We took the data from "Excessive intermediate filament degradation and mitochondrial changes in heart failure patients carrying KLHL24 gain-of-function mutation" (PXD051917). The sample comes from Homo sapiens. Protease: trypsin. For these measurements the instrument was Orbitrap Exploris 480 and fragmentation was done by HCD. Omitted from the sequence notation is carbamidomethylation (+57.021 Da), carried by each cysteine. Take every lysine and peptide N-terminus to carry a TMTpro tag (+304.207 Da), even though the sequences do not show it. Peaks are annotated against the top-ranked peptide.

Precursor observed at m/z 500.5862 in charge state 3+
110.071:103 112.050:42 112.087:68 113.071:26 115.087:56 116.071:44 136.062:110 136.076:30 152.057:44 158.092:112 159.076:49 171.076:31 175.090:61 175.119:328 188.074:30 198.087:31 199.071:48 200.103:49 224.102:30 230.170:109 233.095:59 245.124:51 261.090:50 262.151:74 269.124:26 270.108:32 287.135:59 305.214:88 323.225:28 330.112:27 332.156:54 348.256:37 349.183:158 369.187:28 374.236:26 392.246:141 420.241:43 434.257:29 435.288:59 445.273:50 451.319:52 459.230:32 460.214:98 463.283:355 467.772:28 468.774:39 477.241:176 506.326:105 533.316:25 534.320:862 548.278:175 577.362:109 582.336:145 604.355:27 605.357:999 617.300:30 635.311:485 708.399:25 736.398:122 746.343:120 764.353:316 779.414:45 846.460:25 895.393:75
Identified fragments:
mz,ion
175.119,y1 +R
262.151,y2 +S
349.183,y3 +S
477.241,y4 +Q
548.278,y5 +A
635.311,y6 +S
764.353,y7 +E
895.393,y8 +M
392.246,b1 +S
463.283,b2 +A
534.320,b3 +A
605.357,b4 +A
736.398,b5 +M
158.092,y1-NH3
245.124,y2-NH3
332.156,y3-NH3
459.230,y4-H2O
460.214,y4-NH3
617.300,y6-H2O
746.343,y7-H2O
445.273,b2-H2O
435.288,a2
506.326,a3
577.362,a4
708.399,a5
159.076,int(SA)
200.103,int(AQ)
233.095,int(ME-CO)
261.090,int(ME)
269.124,int(SAQ-H2O)
287.135,int(SAQ)
112.087,immonium R-NH3
305.214,whole tag
Call: SAAAMESAQSSR (0.99)
Molecular formula: C53[13C]7H103N17[15N]2O23S
Precursor error: -0.2 ppm
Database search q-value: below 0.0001
Observed mass: 1498.737 Da
Order not fixed by the main ion series: none